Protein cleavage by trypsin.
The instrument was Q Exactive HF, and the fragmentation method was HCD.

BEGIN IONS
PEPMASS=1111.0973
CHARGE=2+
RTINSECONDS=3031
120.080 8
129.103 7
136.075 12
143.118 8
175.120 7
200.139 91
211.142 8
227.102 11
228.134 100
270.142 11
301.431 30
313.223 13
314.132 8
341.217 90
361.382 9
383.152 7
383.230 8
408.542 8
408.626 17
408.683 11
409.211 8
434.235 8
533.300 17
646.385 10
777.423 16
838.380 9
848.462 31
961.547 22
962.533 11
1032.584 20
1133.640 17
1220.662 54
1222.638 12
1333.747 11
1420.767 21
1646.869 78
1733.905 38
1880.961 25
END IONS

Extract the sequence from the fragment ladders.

A precursor at m/z 1111.0973 with charge 2+ means a neutral mass of 2220.180 Da.

Stepping through the y ions from the C-terminus, beginning from water plus a proton (19.018):
y1 175.120: +156.102 = R
y 533.300: +358.180 = a gap of unknown composition
y 646.385: +113.085 = L/I
y 777.423: +131.038 = M
y 848.462: +71.039 = A
y 961.547: +113.085 = L/I
y 1032.584: +71.037 = A
y 1133.640: +101.056 = T
y 1220.662: +87.022 = S
y 1333.747: +113.085 = L/I
y 1420.767: +87.020 = S
y 1646.869: +226.102 = a gap (could be E + P, in either order)
y 1733.905: +87.036 = S
y 1880.961: +147.056 = F
Gap from the last y ion to MH+: 340.23 = a gap of unknown composition

b series, N-terminal residue first, counted from a proton (1.007):
b2 228.134: +227.127 = a gap (could be A + R, or L/I + N, or Q + V, in either order)
b3 341.217: +113.083 = L/I

Partial sequence: [227.127 Da]LFS[226.102 Da]SLSTALAML[358.180 Da]R. I and L are not distinguished.

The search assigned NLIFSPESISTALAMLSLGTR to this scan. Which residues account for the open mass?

NL weighs 227.127, for the gap of 227.127.
PE weighs 226.095, for the gap of 226.102.
SLGT weighs 358.185, for the gap of 358.180.
Peptide mass: 2220.182 Da (calculated).

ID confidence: 99%
Peak assignments:
175.120	y1
533.300	y5
646.385	y6
777.423	y7
848.462	y8
961.547	y9
1032.584	y10
1133.640	y11
1220.662	y12
1333.747	y13
1420.767	y14
1646.869	y16
1733.905	y17
1880.961	y18
228.134	b2
341.217	b3
200.139	a2
313.223	a3
227.102	int(PE)
314.132	int(SPE)
120.080	imm F